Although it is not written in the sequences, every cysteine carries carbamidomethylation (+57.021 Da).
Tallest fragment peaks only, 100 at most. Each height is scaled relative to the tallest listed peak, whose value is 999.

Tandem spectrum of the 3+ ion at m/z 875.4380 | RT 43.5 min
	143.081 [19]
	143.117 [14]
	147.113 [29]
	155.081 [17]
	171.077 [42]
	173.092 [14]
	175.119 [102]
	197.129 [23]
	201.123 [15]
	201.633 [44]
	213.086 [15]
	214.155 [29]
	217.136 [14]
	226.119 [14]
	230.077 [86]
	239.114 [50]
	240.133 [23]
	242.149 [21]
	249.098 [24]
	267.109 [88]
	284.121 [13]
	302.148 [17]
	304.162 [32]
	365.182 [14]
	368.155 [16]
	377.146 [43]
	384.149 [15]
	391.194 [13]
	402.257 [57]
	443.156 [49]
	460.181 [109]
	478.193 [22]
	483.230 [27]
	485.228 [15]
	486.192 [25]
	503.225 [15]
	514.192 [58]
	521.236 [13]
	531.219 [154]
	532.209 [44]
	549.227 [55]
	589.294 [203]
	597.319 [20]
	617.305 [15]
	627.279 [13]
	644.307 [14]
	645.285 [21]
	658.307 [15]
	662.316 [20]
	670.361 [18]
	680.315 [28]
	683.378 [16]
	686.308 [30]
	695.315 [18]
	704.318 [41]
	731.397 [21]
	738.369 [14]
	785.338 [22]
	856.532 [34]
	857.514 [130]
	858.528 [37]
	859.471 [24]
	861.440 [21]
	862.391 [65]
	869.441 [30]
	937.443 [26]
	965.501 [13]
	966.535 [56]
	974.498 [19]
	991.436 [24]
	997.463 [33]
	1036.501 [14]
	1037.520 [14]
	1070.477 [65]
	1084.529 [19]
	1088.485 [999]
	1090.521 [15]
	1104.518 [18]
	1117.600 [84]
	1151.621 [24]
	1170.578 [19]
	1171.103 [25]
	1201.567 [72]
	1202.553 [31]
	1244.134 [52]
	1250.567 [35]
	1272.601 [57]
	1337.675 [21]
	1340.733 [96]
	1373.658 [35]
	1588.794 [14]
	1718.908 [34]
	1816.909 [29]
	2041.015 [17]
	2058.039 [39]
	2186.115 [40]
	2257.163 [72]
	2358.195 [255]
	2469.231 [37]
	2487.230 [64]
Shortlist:
* HETAQQLEVLEQQSTSLGQDARR | secure
PTMs: none | Formula: C107H178N36O41 | Monoisotopic mass: 2623.2950 Da | Precursor mass error: -1.1 ppm | Bonds covered: 12 of 22 | From protein: Laminin subunit alpha-5 (LAMA5, O15230) | Neutral mass: 2623.292 Da
Marked peaks:
- 2358.20: y21
- 175.12: y1
- 267.11: b2
- 2257.16: y20
- 2487.23: y22
- 402.26: y3
- 1244.13: y22++
- 239.11: a2
- 201.63: y3++
- 2186.12: y19
- 2058.04: y18
- 2469.23: y22-H2O
- 869.44: parent-H2O+++
- 1816.91: y16
- 937.44: b8
- 1171.10: y21-NH3++
- 249.10: b2-H2O
- 1170.58: y21-H2O++
- 695.32: b6
- 2041.02: y18-NH3
- 368.16: b3
- 1036.50: b9
- 1588.79: y14
- 738.37: y13++
- 965.50: y17++

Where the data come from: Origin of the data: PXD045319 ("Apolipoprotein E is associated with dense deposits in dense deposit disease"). This sample is of Homo sapiens origin. Experimental condition: material: laser-microdissected glomeruli (FFPE kidney biopsy); clinical group: dense deposit disease. Digestion of the proteins employed trypsin.